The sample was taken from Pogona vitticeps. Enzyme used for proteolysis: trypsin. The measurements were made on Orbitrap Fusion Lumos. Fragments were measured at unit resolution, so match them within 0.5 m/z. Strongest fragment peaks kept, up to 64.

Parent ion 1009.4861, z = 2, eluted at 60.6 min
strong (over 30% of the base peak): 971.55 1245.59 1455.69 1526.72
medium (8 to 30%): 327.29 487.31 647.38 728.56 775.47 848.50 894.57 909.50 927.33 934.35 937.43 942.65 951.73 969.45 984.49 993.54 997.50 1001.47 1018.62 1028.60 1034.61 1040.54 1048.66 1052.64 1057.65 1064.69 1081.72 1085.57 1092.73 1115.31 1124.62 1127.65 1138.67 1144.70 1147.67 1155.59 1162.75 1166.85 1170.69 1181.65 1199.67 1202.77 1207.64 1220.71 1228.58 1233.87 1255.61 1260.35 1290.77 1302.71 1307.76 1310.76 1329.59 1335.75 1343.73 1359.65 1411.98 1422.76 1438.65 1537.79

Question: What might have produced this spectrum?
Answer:
* SVSAFAPIC[Carbamidomethyl]NPVQC[Carbamidomethyl]PWGK (0.99)

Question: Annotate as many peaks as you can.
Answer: 327.29 b4-H2O, 487.31 y4, 647.38 y5, 728.56 y12++, 775.47 y6, 971.55 y8, 1085.57 y9, 1127.65 b11-NH3, 1144.70 b11, 1228.58 y10-NH3, 1245.59 y10, 1343.73 a13, 1438.65 y12-NH3, 1455.69 y12, 1526.72 y13

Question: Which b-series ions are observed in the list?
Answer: b11.

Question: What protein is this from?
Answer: S-formylglutathione hydrolase (ESD, A0A6J0TC16), residues 168 to 185.